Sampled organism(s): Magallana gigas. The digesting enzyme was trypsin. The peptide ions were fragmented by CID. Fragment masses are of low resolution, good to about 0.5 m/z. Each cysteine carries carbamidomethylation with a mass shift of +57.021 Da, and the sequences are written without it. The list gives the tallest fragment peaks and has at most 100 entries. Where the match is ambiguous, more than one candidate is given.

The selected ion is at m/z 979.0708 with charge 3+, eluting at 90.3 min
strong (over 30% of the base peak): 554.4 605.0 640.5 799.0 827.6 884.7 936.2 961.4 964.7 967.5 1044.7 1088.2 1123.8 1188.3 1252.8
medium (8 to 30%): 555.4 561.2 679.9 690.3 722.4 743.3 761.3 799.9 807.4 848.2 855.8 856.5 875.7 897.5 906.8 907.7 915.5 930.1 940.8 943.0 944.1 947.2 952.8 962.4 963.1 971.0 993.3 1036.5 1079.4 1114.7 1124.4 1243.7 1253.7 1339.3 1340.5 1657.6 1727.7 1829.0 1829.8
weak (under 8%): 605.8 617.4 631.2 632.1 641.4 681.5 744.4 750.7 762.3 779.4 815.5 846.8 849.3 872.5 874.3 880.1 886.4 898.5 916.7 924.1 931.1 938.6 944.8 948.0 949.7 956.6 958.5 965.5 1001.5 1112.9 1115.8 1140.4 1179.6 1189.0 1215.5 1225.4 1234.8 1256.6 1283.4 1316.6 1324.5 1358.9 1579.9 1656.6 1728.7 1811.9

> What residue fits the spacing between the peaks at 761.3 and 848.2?
The gap comes to 86.9. The residue that fits is serine (S), residue mass 87.0.

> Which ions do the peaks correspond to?
897.5	y8
554.4	y10²⁺
605.0	y11²⁺
640.5	y12²⁺
750.7	y14²⁺
799.0	y15²⁺
827.6	y16²⁺
884.7	y18²⁺
964.7	y19²⁺
1044.7	y20²⁺
1088.2	y21²⁺
1123.8	y22²⁺
1188.3	y23²⁺
1252.8	y24²⁺
1316.6	y25²⁺
936.2	y27³⁺
561.2	b5
690.3	b6
761.3	b7
848.2	b8
1225.4	b11
1339.3	b13
1656.6	b16
1727.7	b17
1114.7	y22-H2O²⁺
1243.7	y24-H2O²⁺
743.3	b7-H2O
762.3	b7 isotope
849.3	b8 isotope
898.5	y8 isotope
1340.5	b13 isotope
1728.7	b17 isotope

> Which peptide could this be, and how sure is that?
(+42.01)-SSSQEEASCCGGGPGYATPLDAMNHGPR [firm]

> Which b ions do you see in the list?
b5, b6, b7, b8, b11, b13, b16 and b17.